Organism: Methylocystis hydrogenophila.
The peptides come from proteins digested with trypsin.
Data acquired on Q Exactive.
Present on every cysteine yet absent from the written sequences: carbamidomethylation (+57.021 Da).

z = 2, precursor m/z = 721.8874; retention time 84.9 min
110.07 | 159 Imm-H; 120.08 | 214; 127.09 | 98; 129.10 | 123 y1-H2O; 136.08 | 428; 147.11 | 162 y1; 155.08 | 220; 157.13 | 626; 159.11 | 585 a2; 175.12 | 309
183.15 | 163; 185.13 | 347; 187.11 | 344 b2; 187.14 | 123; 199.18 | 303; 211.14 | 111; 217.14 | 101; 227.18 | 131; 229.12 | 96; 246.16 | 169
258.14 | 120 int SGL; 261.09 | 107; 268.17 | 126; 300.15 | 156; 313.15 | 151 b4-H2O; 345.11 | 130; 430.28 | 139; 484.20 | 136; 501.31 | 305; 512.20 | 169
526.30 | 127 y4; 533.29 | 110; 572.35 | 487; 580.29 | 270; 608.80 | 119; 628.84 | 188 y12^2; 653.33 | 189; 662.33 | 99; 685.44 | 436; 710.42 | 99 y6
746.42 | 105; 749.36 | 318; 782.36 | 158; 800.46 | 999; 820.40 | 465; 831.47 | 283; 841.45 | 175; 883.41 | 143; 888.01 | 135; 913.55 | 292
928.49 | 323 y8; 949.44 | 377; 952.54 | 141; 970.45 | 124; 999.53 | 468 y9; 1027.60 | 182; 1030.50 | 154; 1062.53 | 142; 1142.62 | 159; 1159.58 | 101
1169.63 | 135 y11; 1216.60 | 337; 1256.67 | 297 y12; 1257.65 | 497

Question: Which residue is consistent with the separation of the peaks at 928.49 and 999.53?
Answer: Here the gap is 71.04, a match for alanine (A) with its residue mass of 71.04.

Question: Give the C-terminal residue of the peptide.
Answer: It is lysine (K).

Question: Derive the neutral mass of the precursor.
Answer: The expression (m/z − 1.00728) × 2 evaluates to 1441.760 Da.

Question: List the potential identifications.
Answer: SVSGLASMLAHEIK
Estimated probability: 99%
Also possible: nothing close

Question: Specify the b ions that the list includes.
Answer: b2.